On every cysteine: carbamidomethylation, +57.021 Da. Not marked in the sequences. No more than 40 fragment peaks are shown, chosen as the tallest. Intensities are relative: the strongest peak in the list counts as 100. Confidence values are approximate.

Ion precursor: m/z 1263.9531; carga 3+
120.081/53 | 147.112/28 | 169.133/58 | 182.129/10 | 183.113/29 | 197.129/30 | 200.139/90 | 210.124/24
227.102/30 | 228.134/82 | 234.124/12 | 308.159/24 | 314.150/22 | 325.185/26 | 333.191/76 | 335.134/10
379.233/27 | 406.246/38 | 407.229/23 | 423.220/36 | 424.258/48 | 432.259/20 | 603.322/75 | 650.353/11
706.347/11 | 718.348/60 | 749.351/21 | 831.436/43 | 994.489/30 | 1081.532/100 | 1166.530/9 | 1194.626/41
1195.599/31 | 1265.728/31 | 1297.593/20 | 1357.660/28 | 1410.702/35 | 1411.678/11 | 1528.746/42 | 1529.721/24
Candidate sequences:
1. QVPVPEPDTYNGIFTTLNFQGNYISYLDGNVWK, probability 0.99
Mods: none
Elemental formula: C176H253N41O53
Monoisotopic mass: 3788.8362 Da
Matched intensity: 83%
From protein: Leucine-rich repeat-containing protein 37B (LRRC37B, Q96QE4)
Taxon: Homo sapiens
Measured neutral mass: 3788.837 Da
Order taken from the database: Q1-V2, P5-E6, P7-G12, F14-Q20, G21-N22, G29-N30
Annotation: y9 at 1081.53; a2 at 200.14; b2 at 228.13; y2 at 333.19; y5 at 603.32; y6 at 718.35; VP-CO internal at 169.13; imm(F) at 120.08; b4 at 424.26; y7 at 831.44; y13 at 1528.75; y10 at 1194.63; b4-H2O at 406.25; PVPE internal at 423.22; b13 at 1410.70; VP internal at 197.13; PE internal at 227.10; y8 at 994.49; y1 at 147.11; y11 at 1357.66; b3 at 325.19; b3-NH3 at 308.16; b2-H2O at 210.12; b4-NH3 at 407.23; b12 at 1297.59; y3 at 432.26; b6 at 650.35; YNG internal at 335.13

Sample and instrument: Sample origin: Homo sapiens. Experimental condition: material: ejaculated spermatozoa. Proteins were subjected to digestion with trypsin. MS/MS fragmentation: HCD.